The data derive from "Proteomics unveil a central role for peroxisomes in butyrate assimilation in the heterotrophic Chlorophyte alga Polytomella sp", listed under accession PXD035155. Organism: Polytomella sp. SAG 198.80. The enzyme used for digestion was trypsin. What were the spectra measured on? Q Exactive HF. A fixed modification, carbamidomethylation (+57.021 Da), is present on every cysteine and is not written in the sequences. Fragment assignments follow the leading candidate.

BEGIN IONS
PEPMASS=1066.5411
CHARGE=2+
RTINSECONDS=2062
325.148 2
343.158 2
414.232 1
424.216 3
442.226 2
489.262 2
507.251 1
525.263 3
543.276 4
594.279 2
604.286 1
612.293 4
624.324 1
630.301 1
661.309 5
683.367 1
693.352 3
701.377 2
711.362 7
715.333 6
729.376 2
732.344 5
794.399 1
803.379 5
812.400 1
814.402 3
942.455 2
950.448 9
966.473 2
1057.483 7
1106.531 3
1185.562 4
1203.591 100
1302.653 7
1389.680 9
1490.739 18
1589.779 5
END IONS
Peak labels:
y4+	489.262
y5+ +D	604.286
y6+ +G	661.309
y7+ +A	732.344
y8+ +A	803.379
y9+ +F	950.448
y11+ +GV	1106.531
y12+ +P	1203.591
y13+ +V	1302.653
y14+ +S	1389.680
y15+ +T	1490.739
y16+ +V	1589.779
y20++	966.473
b5+	442.226
b6+ +T	543.276
y12-H2O+	1185.562
b5-H2O+	424.216
b6-H2O+	525.263
b7-H2O+	624.324
b9-H2O+	812.400
a5+	414.232
int DVQ	343.158
Best match: TVPGSTVTSVPGVFAAGDVQDK, probability 99%
PTMs: none
Elemental formula: C93H150N24O33
Monoisotopic mass: 2131.0797 Da
Mass error: -5.7 ppm
Backbone bonds with an ion: 14 of 21
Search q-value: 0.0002
Protein match: Thioredoxin reductase (PPAR00522_LOCUS14287, A0A7S0V3V0)
Location: 274-295
Order taken from the database: T1-V2, P3-S5, G12-V13, V19-K22